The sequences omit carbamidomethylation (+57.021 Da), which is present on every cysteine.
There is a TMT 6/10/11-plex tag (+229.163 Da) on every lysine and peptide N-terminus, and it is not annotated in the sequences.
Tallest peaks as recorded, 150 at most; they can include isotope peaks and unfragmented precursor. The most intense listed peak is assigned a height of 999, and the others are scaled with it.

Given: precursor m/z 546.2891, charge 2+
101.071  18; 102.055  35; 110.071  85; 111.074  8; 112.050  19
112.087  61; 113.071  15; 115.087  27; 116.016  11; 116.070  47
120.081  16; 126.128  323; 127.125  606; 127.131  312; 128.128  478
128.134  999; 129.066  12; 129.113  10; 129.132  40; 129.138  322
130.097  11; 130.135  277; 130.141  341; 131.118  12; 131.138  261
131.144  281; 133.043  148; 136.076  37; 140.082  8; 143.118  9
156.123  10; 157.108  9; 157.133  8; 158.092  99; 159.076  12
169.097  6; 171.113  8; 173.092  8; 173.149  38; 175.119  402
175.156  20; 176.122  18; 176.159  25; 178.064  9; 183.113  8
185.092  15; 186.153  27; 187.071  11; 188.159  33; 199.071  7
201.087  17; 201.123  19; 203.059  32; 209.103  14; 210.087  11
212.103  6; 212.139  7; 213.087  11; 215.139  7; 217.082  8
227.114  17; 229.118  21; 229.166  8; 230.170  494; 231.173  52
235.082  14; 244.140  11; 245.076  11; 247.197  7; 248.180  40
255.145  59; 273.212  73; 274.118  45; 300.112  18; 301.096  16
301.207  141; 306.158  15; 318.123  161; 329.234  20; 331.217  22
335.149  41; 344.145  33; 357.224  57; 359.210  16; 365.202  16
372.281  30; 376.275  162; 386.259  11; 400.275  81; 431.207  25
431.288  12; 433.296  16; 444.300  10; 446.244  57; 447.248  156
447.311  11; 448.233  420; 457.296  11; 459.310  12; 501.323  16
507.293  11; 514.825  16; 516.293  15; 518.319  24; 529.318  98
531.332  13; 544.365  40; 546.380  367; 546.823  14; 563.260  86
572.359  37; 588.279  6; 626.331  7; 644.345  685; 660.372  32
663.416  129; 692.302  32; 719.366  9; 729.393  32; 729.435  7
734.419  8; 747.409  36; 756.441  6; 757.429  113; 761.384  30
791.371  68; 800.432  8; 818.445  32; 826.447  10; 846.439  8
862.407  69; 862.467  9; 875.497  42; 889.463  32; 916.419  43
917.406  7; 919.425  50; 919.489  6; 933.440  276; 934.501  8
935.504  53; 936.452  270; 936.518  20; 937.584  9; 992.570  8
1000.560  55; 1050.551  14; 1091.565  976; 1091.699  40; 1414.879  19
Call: AVEDLCR - 0.99
Modified residues: only the fixed ones; Chemical formula: C42[13C]4H79N12[15N]O15S; Theoretical neutral mass: 1090.5644 Da; Error: -0.7 ppm; Intensity explained: 71%; Backbone bonds with an ion: 6 of 6; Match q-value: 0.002; Precursor neutral mass: 1090.564 Da
Explained peaks: 102.06 = Imm-E, 112.09 = Imm-R-NH3, 126.13 = reporter ion, 127.13 = reporter ion, 127.13 = reporter ion, 128.13 = reporter ion, 128.13 = reporter ion, 129.11 = Imm-R, 129.13 = reporter ion, 129.14 = reporter ion, 130.14 = reporter ion, 130.14 = reporter ion, 131.14 = reporter ion, 131.14 = reporter ion, 133.04 = Imm-C(cam), 157.11 = y1-H2O, 158.09 = y1-NH3, 175.12 = y1, 176.12 = y1 13C, 230.17 = intact tag, 231.17 = intact tag 13C, 273.21 = a1, 301.21 = b1, 318.12 = y2-NH3, 335.15 = y2, 344.15 = internal-VED, 372.28 = a2, 400.28 = b2, 431.21 = y3-NH3, 448.23 = y3, 501.32 = a3, 529.32 = b3, 563.26 = y4, 626.33 = b4-H2O, 644.35 = b4, 692.30 = y5, 729.44 = a5, 757.43 = b5, 791.37 = y6, 1091.57 = prec

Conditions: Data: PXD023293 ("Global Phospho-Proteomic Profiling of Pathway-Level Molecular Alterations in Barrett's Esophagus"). The material is from Homo sapiens. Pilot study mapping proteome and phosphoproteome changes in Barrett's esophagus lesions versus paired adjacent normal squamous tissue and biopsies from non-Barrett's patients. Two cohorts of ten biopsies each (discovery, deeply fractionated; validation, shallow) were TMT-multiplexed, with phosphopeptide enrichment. Biopsies lysed in 8 M urea, homogenized, reduced/alkylated, trypsin digested, TMT-11plex labelled and pooled; offline reverse-phase fractionation (discovery cohort); TiO2 phosphopeptide enrichment; Easy nLC 1200 nanoflow LC on Q Exactive HF-X, HCD; MaxQuant search. The sample: material: esophageal biopsy; multiplexed: Barrett's esophagus, paired adjacent normal and non-Barrett's control biopsies. Protease: trypsin. Measured on Q Exactive HF-X. Note that fragments of known charge are reported as if singly charged.